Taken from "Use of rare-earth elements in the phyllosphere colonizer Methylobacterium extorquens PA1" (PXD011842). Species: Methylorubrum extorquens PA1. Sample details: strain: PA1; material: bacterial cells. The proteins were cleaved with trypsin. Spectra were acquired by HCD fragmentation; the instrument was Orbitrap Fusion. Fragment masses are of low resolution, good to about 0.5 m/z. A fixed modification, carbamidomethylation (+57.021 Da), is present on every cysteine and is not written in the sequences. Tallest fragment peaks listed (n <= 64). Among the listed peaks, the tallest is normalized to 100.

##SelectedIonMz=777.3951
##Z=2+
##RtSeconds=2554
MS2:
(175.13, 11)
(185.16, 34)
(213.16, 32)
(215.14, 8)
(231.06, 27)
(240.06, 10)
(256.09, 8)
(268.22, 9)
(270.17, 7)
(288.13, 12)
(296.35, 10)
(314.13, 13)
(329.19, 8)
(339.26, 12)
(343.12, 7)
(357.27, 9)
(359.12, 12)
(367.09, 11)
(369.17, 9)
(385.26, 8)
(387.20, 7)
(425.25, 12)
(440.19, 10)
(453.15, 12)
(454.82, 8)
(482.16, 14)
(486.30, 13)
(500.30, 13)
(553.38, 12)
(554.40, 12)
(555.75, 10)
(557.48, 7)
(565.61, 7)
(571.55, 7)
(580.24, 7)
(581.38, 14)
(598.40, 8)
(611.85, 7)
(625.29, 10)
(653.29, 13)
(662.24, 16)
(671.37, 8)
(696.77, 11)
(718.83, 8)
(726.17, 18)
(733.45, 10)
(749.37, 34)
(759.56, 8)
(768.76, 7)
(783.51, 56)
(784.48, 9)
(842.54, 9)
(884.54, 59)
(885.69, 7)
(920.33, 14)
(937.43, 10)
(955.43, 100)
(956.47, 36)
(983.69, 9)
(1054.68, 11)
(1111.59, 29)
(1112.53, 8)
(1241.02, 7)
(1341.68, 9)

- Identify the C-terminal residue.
  Arginine, R.

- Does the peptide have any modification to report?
  No, none.

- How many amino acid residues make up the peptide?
  15 residues long.

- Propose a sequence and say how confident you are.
  VLTEGVATGTATYDR, 99%

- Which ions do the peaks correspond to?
  175.13 -> y1 | 185.16 -> a2 | 213.16 -> b2 | 296.35 -> b3-H2O | 314.13 -> b3 | 425.25 -> b4-H2O | 453.15 -> y3 | 482.16 -> b5-H2O | 500.30 -> b5 | 571.55 -> a6 | 581.38 -> b6-H2O | 611.85 -> y12-H2O++ | 625.29 -> y5 | 671.37 -> y13++ | 718.83 -> y14-H2O++ | 726.17 -> y6 | 783.51 -> y7 | 784.48 -> y7 13C | 884.54 -> y8 | 885.69 -> y8 13C | 937.43 -> y9-H2O | 955.43 -> y9 | 956.47 -> y9 13C | 1054.68 -> y10 | 1111.59 -> y11 | 1112.53 -> y11 13C | 1341.68 -> y13

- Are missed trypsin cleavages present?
  None.

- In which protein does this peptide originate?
  LPS-assembly lipoprotein (TK0001_4413, A0A2N9AUK3), residues 134 to 148 (not unique: other genes encoding it, 1).

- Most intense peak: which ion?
  That peak, m/z 955.43, is y9: the last 9 residues (ATGTATYDR), charge 1+.

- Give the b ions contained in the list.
  b2, b3 and b5.